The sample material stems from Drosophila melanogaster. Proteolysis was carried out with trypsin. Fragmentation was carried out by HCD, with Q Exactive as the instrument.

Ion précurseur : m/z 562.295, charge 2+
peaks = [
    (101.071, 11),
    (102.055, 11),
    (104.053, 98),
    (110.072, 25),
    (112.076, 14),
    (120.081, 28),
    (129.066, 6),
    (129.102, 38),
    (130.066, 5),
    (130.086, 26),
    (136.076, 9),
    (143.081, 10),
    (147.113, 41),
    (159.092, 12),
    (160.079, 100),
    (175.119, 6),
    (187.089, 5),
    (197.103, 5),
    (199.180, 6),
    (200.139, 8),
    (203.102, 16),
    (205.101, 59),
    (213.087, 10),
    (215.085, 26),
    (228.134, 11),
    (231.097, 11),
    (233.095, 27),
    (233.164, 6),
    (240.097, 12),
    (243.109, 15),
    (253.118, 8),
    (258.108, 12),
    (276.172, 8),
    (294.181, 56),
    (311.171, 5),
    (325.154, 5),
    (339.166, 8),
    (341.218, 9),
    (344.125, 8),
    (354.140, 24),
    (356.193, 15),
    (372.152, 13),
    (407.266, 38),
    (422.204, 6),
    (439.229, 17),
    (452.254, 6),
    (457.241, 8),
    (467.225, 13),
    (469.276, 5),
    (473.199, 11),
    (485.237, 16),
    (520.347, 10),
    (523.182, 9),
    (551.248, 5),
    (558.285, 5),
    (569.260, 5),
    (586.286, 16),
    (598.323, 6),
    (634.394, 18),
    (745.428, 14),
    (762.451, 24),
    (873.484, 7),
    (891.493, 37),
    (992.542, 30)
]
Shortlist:
1) MTEQNIIFK, probability 99%
PTMs: none; Explained intensity: 71%; Cleavages seen: 8 of 8; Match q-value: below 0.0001; Neutral mass: 1122.575 Da
Ions assigned: 101.071: imm Q; 102.055: imm E; 104.053: imm M; 120.081: imm F; 129.102: y1-H2O; 130.086: y1-NH3; 147.113: y1; 200.139: int NI-CO; 203.102: int TE-CO; 205.101: a2; 213.087: int TE-H2O; 215.085: b2-H2O; 228.134: int NI; 231.097: int TE; 233.095: b2; 240.097: int EQ-H2O; 243.109: int QN; 258.108: int EQ; 276.172: y2-H2O; 294.181: y2; 341.218: int NII; 344.125: b3-H2O; 354.140: int EQN-H2O; 356.193: int QNI; 372.152: int EQN; 407.266: y3; 469.276: int QNII; 473.199: int TEQN; 485.237: int EQNI; 520.347: y4; 634.394: y5; 745.428: y6-NH3; 762.451: y6; 873.484: y7-H2O; 891.493: y7; 992.542: y8